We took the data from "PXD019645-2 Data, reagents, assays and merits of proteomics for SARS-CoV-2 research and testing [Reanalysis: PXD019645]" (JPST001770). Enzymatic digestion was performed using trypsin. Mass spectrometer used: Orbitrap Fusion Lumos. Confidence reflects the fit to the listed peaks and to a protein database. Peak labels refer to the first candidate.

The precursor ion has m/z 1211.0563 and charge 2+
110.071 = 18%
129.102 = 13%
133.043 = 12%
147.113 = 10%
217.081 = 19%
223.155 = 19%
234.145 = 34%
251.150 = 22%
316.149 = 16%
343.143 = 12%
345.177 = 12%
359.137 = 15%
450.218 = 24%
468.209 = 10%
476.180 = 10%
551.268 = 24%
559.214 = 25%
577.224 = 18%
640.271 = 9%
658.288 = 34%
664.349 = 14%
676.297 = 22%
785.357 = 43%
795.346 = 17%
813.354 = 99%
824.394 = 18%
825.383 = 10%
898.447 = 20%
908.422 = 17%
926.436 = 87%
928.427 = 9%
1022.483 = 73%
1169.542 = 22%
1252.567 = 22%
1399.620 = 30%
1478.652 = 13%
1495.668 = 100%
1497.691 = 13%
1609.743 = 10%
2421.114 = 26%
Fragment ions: 147.11 = y1+; 234.15 = y2+; 450.22 = y4+; 551.27 = y5+; 664.35 = y6+; 1022.48 = y9+; 1169.54 = y10+; 1495.67 = y13+; 217.08 = b2+; 316.15 = b3+; 476.18 = b4+; 577.22 = b5+; 676.30 = b6+; 813.35 = b7+; 926.44 = b8+; 1252.57 = b11+; 1399.62 = b12+; 129.10 = y1-H2O+; 345.18 = y3-H2O+; 559.21 = b5-H2O+; 658.29 = b6-H2O+; 795.35 = b7-H2O+; 908.42 = b8-H2O+; 1478.65 = b13-H2O+; 785.36 = a7+; 898.45 = a8+; 2421.11 = precursor+; 223.16 = internal HL-CO; 251.15 = internal HL; 359.14 = internal PTC[Carbamidomethyl]; 110.07 = imm(H); 133.04 = imm(C(cam))
Candidate sequences:
1. TDVC[Carbamidomethyl]TVHLPNDFPTC[Carbamidomethyl]LTSESK	99%
Calculated mass: 2420.0988 Da